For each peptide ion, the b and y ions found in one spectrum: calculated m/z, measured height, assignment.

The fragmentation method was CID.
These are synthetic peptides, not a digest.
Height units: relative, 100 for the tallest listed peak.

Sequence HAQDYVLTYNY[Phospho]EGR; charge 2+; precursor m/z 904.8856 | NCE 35
> 1095.451 100 [y8+]
> 982.367 96 [y7+]
> 714.321 56 [b6+]
> 827.405 56 [b7+]
> 881.319 50 [y6+]
> 1357.582 48 [y10+]
> 1194.519 45 [y9+]
> 718.256 30 [y5+]
> 1472.609 28 [y11+]
> 615.252 21 [b5+]
> 928.452 21 [b8+]
> 452.189 20 [b4+]
> 1091.516 13 [b9+]
> 1671.705 9 [y13+]
> 604.213 8 [y4+]
> 1577.631 8 [b12+]
> 1205.559 7 [b10+]
> 800.838 4 [y12++]
> 1448.588 4 [b11+]
> 1600.668 4 [y12+]
> 337.162 3 [b3+]
> 361.183 3 [y3+]
> 597.763 2 [y9++]
> 836.356 2 [y13++]
> 1634.652 2 [b13+]
> 603.283 1 [b10++]
> 679.295 1 [y10++]
> 789.319 1 [b12++]

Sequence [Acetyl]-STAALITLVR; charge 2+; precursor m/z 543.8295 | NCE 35
> 488.319 100 [y4+]
> 601.403 100 [y5+]
> 486.256 83 [b5+]
> 274.187 71 [y2+]
> 599.340 71 [b6+]
> 387.271 63 [y3+]
> 714.487 59 [y6+]
> 700.388 55 [b7+]
> 373.172 48 [b4+]
> 785.524 43 [y7+]
> 912.540 38 [b9+]
> 302.135 28 [b3+]
> 813.472 27 [b8+]
> 175.119 19 [y1+]
> 856.561 10 [y8+]
> 428.784 8 [y8++]
> 479.308 8 [y9++]
> 357.747 5 [y6++]
> 393.266 3 [y7++]
> 231.098 2 [b2+]
> 301.205 2 [y5++]

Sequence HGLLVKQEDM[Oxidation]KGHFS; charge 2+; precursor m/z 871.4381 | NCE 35
> 818.917 100 [b14++]
> 1020.547 71 [b9+]
> 722.329 58 [y6+]
> 745.383 43 [b13++]
> 520.324 29 [b5+]
> 802.909 25 [y14++]
> 1222.552 22 [y10+]
> 421.256 16 [b4+]
> 774.398 16 [y13++]
> 1295.678 16 [b11+]
> 575.294 11 [y5+]
> 837.356 11 [y7+]
> 648.419 10 [b6+]
> 676.853 10 [b12++]
> 1321.620 10 [y11+]
> 447.199 9 [y4+]
> 1167.583 8 [b10+]
> 1352.699 8 [b12+]
> 510.777 7 [b9++]
> 905.520 7 [b8+]
> 1094.457 7 [y9+]
> 1434.705 7 [y12+]
> 308.172 6 [b3+]
> 584.295 6 [b10++]
> 661.314 6 [y11++]
> 390.177 5 [y3+]
> 453.264 5 [b8++]
> 966.399 5 [y8+]
> 776.478 4 [b7+]
> 388.742 2 [b7++]
> 483.703 2 [y8++]
> 717.856 2 [y12++]
> 1547.789 2 [y13+]
> 419.182 1 [y7++]

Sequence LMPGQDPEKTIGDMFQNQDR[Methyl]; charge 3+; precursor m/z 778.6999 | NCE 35
> 1045.484 100 [y18++]
> 846.904 22 [y14++]
> 691.835 19 [b13++]
> 757.355 11 [b14++]
> 821.390 11 [y6+]
> 546.263 8 [y4+]
> 674.322 8 [y5+]
> 1124.479 8 [y9+]
> 830.889 6 [b15++]
> 894.918 6 [b16++]
> 952.431 6 [y7+]
> 605.810 3 [b11++]
> 904.418 3 [y15++]
> 951.940 3 [b17++]
> 996.958 3 [y17++]

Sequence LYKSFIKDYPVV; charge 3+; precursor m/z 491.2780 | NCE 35
> 677.874 100 [b11++]
> 628.340 6 [b10++]
> 579.813 2 [b9++]

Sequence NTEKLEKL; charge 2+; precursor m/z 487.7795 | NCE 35
> 430.758 100 [y7++]
> 422.232 89 [b7++]
> 715.362 44 [b6+]
> 759.461 38 [y6+]
> 216.098 25 [b2+]
> 630.419 24 [y5+]
> 260.197 22 [y2+]
> 843.457 16 [b7+]
> 502.324 12 [y4+]
> 389.239 9 [y3+]
> 586.320 9 [b5+]
> 345.140 5 [b3+]
> 380.234 5 [y6++]
> 358.185 4 [b6++]
> 473.235 4 [b4+]
> 860.509 3 [y7+]

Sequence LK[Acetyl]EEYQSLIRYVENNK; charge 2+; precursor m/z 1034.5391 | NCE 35
> 1564.837 100 [b12+]
> 922.474 80 [y7+]
> 1693.880 62 [b13+]
> 1235.674 58 [y10+]
> 1302.705 52 [b10+]
> 828.423 38 [y13++]
> 1526.796 32 [y12+]
> 504.241 29 [y4+]
> 977.997 29 [y15++]
> 1465.769 29 [b11+]
> 1363.733 27 [y11+]
> 766.373 26 [y6+]
> 375.199 24 [y3+]
> 892.944 22 [y14++]
> 1148.642 22 [y9+]
> 904.465 21 [b14++]
> 1807.922 20 [b14+]
> 413.239 17 [b3+]
> 603.310 16 [y5+]
> 1784.881 16 [y14+]
> 763.902 14 [y12++]
> 961.486 14 [b15++]
> 542.282 12 [b4+]
> 1146.604 12 [b9+]
> 1655.839 11 [y13+]
> 651.856 9 [b10++]
> 705.345 9 [b5+]
> 733.388 9 [b11++]
> 833.404 9 [b6+]
> 920.436 7 [b7+]
> 782.922 5 [b12++]
> 847.443 5 [b13++]
> 682.370 4 [y11++]
> 1921.965 4 [b15+]
> 517.264 3 [b8++]
> 573.806 3 [b9++]
> 574.825 2 [y9++]

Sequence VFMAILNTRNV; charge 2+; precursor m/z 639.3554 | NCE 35
> 580.816 100 [b10++]
> 1046.582 28 [b9+]
> 716.405 27 [y6+]
> 603.321 25 [y5+]
> 562.306 21 [b5+]
> 675.390 19 [b6+]
> 523.794 10 [b9++]
> 829.489 10 [y7+]
> 489.278 9 [y4+]
> 516.287 9 [y9++]
> 900.526 8 [y8+]
> 449.222 7 [b4+]
> 1031.567 7 [y9+]
> 388.230 6 [y3+]
> 232.129 5 [y2+]
> 589.821 5 [y10++]
> 789.433 5 [b7+]
> 247.144 4 [b2+]
> 378.185 4 [b3+]
> 890.480 4 [b8+]
> 450.767 3 [y8++]
> 1160.625 3 [b10+]

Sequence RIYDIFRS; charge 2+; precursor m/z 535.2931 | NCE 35
> 522.303 100 [y4+]
> 548.283 99 [b4+]
> 482.772 34 [b7++]
> 661.367 15 [b5+]
> 808.435 12 [b6+]
> 913.478 9 [y7+]
> 800.394 7 [y6+]
> 433.256 4 [b3+]
> 262.151 3 [y2+]
> 637.330 3 [y5+]
> 409.219 2 [y3+]
> 270.192 1 [b2+]